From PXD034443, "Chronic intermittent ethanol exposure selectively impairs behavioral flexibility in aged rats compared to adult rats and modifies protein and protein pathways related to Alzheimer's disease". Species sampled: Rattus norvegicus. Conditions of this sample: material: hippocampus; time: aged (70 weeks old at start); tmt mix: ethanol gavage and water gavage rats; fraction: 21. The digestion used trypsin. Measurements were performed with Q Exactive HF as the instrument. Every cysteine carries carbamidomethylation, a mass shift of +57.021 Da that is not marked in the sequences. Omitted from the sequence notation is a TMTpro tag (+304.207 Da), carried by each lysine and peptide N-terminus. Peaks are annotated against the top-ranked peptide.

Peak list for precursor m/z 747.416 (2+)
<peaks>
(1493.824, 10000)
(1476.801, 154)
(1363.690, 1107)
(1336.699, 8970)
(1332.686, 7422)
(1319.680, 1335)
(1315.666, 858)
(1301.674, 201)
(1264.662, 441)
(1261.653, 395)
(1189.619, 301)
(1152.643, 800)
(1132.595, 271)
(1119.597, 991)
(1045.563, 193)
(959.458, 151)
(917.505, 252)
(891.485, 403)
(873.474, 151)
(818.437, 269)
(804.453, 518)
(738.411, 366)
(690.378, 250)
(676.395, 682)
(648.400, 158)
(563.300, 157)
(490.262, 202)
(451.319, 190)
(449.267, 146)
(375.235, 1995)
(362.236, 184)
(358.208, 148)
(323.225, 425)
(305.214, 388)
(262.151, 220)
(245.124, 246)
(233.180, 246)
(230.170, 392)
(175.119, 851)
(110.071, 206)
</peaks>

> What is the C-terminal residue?
It is arginine (R).

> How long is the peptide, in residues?
The peptide is 11 residues long.

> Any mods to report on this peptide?
Negative.

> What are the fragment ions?
y(1) 175.119
y(2) 262.151
y(3) 375.235
y(4) 490.262
y(6) 690.378
y(7) 818.437
y(8) 917.505
y(9) 1045.563
y(10) 1132.595
b(1) 362.236
b(2) 449.267
b(4) 676.395
b(5) 804.453
b(6) 891.485
b(8) 1119.597
y(2)-NH3 245.124
y(3)-NH3 358.208
b(6)-H2O 873.474
a(4) 648.400
p-H2O++ 738.411
p 1493.824
intact tag 305.214

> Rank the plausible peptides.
{"GSQVQSLDLSR": "99%"}

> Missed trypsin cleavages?
Count: 0.